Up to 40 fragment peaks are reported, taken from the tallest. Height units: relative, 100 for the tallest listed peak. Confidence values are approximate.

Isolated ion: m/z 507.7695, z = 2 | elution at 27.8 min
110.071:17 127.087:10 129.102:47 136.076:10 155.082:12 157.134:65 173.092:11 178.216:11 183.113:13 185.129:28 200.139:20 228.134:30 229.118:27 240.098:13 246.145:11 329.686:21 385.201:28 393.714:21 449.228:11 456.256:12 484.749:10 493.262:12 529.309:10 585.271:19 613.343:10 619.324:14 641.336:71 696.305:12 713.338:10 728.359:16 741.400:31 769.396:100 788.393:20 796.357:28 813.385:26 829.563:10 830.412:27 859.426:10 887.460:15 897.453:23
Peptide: ALDRGQQQV
Confidence in the match: firm
Alternative assignments: none
Elemental formula: C41H71N15O15; Calculated monoisotopic mass: 1013.5254 Da; Mass error: -0.9 ppm; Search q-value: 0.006; From protein: Trifunctional enzyme subunit alpha, mitochondrial (HADHA, P40939)
Marked peaks:
  157.134 a2
  185.129 b2
  228.134 y2-H2O
  229.118 y2-NH3
  246.145 y2
  385.201 b7^2
  449.228 b8^2
  456.256 b4
  613.343 a6
  641.336 b6
  741.400 a7
  769.396 b7
  813.385 y7-NH3
  830.412 y7
  897.453 b8

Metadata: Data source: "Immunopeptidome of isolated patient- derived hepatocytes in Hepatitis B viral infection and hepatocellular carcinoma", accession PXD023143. Organism: Homo sapiens. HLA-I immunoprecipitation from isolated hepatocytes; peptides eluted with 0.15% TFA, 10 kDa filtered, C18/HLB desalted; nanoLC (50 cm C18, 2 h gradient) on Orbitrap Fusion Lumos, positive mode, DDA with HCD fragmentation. Measurement was carried out with no protease digestion. The spectra come from Orbitrap Fusion Lumos, and fragmentation was by HCD.